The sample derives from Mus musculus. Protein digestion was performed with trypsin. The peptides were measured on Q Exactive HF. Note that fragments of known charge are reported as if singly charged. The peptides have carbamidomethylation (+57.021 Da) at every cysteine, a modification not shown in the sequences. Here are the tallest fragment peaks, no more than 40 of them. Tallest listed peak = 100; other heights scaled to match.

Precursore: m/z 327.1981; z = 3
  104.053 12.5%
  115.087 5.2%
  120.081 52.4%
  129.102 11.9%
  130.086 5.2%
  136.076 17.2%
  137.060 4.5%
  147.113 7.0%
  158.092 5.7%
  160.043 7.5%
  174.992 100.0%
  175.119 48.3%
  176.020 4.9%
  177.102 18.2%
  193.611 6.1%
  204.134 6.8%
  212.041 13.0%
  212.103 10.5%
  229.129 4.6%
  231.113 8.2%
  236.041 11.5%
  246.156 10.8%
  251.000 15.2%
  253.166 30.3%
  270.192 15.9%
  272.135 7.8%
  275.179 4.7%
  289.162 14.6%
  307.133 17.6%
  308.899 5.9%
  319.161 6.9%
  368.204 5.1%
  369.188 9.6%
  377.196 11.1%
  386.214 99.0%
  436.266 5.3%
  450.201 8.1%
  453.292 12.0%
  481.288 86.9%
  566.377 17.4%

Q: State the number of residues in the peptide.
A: It contains 8 residues.

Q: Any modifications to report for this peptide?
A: No reportable modification.

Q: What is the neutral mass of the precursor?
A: 978.572 Da; that is (m/z − 1.00728) times 3.

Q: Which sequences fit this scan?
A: LRPNIPNR
Confidence: high
Also possible: none in contention

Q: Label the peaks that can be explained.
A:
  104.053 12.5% unknown
  115.087 5.2% unknown
  120.081 52.4% unknown
  129.102 11.9% unknown
  130.086 5.2% unknown
  136.076 17.2% unknown
  137.060 4.5% unknown
  147.113 7.0% unknown
  158.092 5.7% y1-NH3+
  160.043 7.5% unknown
  174.992 100.0% unknown
  175.119 48.3% y1+
  176.020 4.9% unknown
  177.102 18.2% unknown
  193.611 6.1% y3++
  204.134 6.8% unknown
  212.041 13.0% unknown
  212.103 10.5% int. PN
  229.129 4.6% unknown
  231.113 8.2% unknown
  236.041 11.5% unknown
  246.156 10.8% unknown
  251.000 15.2% unknown
  253.166 30.3% b2-NH3+
  270.192 15.9% b2+
  272.135 7.8% y2-NH3+
  275.179 4.7% unknown
  289.162 14.6% y2+
  307.133 17.6% unknown
  308.899 5.9% unknown
  319.161 6.9% unknown
  368.204 5.1% y3-H2O+
  369.188 9.6% y3-NH3+
  377.196 11.1% unknown
  386.214 99.0% y3+
  436.266 5.3% unknown
  450.201 8.1% unknown
  453.292 12.0% a4+
  481.288 86.9% b4+
  566.377 17.4% unknown

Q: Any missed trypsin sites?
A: Zero missed sites.